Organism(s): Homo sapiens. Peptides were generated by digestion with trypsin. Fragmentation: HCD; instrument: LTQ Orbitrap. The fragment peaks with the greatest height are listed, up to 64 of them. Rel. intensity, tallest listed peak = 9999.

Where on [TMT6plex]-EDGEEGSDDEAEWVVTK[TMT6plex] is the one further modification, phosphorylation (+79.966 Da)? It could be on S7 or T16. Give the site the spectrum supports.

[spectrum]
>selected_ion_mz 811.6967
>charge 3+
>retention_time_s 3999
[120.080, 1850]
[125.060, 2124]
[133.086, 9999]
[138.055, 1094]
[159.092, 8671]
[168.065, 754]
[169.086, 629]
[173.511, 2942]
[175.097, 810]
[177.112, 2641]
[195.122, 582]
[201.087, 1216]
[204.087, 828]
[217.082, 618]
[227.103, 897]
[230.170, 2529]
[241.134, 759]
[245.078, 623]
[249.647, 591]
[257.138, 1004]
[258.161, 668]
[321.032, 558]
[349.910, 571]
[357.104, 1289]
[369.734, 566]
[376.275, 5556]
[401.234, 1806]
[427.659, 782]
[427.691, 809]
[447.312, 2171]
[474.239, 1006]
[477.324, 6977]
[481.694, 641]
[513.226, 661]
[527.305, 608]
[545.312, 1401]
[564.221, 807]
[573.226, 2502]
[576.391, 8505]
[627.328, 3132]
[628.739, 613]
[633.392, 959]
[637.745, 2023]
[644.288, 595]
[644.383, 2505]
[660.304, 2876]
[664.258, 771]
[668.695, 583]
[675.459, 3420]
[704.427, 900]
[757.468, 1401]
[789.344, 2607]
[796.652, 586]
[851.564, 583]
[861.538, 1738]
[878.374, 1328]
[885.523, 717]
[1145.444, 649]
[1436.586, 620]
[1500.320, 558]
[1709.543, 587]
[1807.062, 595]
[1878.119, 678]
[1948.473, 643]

Fits S7, not T16: y2 at 477.324, y3 at 576.391 and y4 at 675.459. It is on S7, making the peptide [TMT6plex]-EDGEEGS[Phospho]DDEAEWVVTK[TMT6plex].

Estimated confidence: high
Fragment annotation: 159.09 (imm W) | 230.17 (whole tag) | 376.28 (y1) | 474.24 (b2) | 477.32 (y2) | 576.39 (y3) | 660.30 (b4) | 675.46 (y4) | 789.34 (b5) | 861.54 (y5) | 1145.44 (b9-H3PO4)